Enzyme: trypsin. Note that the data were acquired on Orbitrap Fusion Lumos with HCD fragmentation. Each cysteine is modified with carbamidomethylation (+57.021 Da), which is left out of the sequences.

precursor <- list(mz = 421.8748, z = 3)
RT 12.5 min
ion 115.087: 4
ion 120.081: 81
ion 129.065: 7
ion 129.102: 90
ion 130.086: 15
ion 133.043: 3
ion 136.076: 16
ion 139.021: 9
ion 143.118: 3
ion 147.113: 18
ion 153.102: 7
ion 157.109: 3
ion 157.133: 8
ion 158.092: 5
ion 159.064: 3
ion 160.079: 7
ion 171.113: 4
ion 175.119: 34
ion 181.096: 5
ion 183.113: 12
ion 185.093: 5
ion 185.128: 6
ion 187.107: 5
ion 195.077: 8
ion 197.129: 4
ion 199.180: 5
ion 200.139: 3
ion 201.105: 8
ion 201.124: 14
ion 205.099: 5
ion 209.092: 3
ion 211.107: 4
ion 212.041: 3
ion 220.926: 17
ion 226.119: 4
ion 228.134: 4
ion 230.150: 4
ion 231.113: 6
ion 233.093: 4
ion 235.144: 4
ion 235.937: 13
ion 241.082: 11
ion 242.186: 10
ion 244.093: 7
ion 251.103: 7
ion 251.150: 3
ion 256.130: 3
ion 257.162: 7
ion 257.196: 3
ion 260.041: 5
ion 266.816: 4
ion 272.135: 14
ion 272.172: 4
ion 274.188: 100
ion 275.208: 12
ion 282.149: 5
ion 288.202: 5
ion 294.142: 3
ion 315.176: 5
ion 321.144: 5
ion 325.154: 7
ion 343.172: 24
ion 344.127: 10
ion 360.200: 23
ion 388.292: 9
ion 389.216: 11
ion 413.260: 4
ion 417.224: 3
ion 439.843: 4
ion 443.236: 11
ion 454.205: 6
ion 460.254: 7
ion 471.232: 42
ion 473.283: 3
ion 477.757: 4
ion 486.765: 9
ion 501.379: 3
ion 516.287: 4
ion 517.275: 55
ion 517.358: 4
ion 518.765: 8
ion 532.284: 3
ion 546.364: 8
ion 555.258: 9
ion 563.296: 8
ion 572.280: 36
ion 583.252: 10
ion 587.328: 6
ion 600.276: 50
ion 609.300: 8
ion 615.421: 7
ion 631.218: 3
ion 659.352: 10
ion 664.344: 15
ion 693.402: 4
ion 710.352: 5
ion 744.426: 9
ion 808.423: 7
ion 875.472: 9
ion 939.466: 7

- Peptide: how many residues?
  Peptide length = 11 residues.

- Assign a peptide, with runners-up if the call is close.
  RDAQEFGADVR
Estimated confidence: very high

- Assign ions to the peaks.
  175.12 (y1 +R); 274.19 (y2 +V); 389.22 (y3 +D); 460.25 (y4 +A); 517.28 (y5 +G); 664.34 (y6 +F); 272.14 (b2 +RD); 343.17 (b3 +A); 471.23 (b4 +Q); 600.28 (b5 +E); 157.11 (y1-H2O); 158.09 (y1-NH3); 257.16 (y2-NH3); 454.21 (b4-NH3); 583.25 (b5-NH3); 315.18 (a3); 443.24 (a4); 572.28 (a5); 129.07 (int(GA)); 205.10 (int(FG)); 244.09 (int(GAD)); 120.08 (imm F)